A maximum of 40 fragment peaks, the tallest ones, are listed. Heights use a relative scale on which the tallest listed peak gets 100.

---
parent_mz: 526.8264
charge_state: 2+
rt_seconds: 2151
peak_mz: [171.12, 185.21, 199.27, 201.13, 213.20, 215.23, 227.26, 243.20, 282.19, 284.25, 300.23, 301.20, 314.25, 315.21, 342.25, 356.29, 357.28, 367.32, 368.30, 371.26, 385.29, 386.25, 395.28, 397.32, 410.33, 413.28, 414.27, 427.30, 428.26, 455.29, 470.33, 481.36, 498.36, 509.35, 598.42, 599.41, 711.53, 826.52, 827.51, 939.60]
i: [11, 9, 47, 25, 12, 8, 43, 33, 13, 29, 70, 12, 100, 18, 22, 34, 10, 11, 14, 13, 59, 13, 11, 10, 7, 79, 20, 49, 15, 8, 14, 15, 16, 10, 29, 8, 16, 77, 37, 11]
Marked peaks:
371.26  y3 +PVR
470.33  y4 +V
598.42  y5 +Q
711.53  y6 +I
356.29  y6²⁺
826.52  y7 +D
939.60  y8 +L
227.26  b2 +LL
342.25  b3 +D
455.29  b4 +I
199.27  a2
314.25  a3
599.41  y5 M+1
827.51  y7 M+1
What it could be: {"LLDIQVPVR": "99%"}
Elemental formula: C48H85N13O13
Theoretical neutral mass: 1051.6390 Da
Matched intensity: 44%
Bonds covered: 6 of 8
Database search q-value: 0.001
Observed mass: 1051.638 Da
Residues the ladder does not order: P7-R9

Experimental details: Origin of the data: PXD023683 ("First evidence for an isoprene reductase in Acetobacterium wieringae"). The sample: organism: enrichment culture (Acetobacterium wieringae and Comamonas sp.); material: cells; medium: H2/bicarbonate minimal medium; treatment: no isoprene; time: 10 days. Proteins were digested with trypsin. For these measurements the instrument was Orbitrap Fusion Lumos and fragmentation was done by HCD. Expect fragment mass errors of up to 0.5 m/z.